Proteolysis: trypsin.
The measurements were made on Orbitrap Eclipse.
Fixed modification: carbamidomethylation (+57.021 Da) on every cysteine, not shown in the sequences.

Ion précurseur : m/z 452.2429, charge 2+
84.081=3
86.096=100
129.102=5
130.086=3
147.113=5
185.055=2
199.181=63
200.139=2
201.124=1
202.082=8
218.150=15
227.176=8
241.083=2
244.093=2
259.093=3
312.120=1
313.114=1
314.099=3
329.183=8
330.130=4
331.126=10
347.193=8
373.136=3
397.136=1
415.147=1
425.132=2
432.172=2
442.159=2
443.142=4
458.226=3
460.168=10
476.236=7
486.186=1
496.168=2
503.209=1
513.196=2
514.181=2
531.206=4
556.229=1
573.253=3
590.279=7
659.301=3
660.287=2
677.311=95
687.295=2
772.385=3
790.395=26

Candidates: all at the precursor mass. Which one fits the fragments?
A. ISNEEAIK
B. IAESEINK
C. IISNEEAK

The answer is C, IISNEEAK. Matched b and y ions by option: 4 for A, 2 for B and 8 for C.

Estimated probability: 0.99
Interpreted peaks:
y1 147.113
y2 218.150
y3 347.193
y4 476.236
y5 590.279
y6 677.311
y7 790.395
b2 227.176
y1-H2O 129.102
y1-NH3 130.086
y2-H2O 200.139
y2-NH3 201.124
y3-H2O 329.183
y4-H2O 458.226
y5-NH3 573.253
y6-H2O 659.301
y6-NH3 660.287
y7-H2O 772.385
a2 199.181
internal-SN 202.082
internal-EE-H2O 241.083
internal-NE 244.093
internal-EE 259.093
internal-EEA-H2O 312.120
internal-SNE-H2O 313.114
internal-EEA 330.130
internal-SNE 331.126
internal-NEE 373.136
internal-SNEE 460.168
imm K-NH3 84.081
imm L/I 86.096